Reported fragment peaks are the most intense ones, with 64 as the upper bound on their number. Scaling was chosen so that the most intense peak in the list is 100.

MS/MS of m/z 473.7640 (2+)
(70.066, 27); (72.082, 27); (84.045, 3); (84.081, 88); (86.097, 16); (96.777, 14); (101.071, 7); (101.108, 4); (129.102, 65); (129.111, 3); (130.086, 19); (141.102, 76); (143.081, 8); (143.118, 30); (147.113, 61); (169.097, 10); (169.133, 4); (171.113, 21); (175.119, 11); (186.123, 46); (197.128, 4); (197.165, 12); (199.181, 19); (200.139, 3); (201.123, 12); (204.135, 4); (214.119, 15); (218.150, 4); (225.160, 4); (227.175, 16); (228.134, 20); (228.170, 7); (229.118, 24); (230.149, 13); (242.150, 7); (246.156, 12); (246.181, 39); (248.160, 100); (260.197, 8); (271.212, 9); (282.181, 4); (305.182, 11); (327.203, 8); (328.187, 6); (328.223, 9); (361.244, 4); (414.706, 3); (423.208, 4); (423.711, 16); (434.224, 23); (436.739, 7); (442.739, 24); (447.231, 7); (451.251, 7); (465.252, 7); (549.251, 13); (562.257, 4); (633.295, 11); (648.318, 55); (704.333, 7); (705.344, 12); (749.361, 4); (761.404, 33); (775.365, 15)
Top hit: (cam)-KIVDESAK (confidence 80%) or K(cam)IVDESAK (confidence 10%)
The doubt is over which residue is modified.
Assignments for the first candidate:
72.082 → imm V
84.045 → imm E-H2O
84.081 → imm K-NH3
86.097 → imm L/I
101.108 → imm K
129.102 → y1-H2O+
130.086 → y1-NH3+
147.113 → y1+
186.123 → b1+
200.139 → y2-H2O+
201.123 → y2-NH3+
218.150 → y2+
271.212 → a2+
282.181 → b2-NH3+
305.182 → y3+
328.187 → internal IVD
434.224 → y4+
465.252 → parent-NH3++
549.251 → y5+
648.318 → y6+
761.404 → y7+

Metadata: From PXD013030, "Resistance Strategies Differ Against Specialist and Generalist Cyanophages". Experimental condition: organism: Synechococcus; treatment: cyanophage infection. enzyme=trypsin. The instrument was Q Exactive, and the fragmentation method was HCD.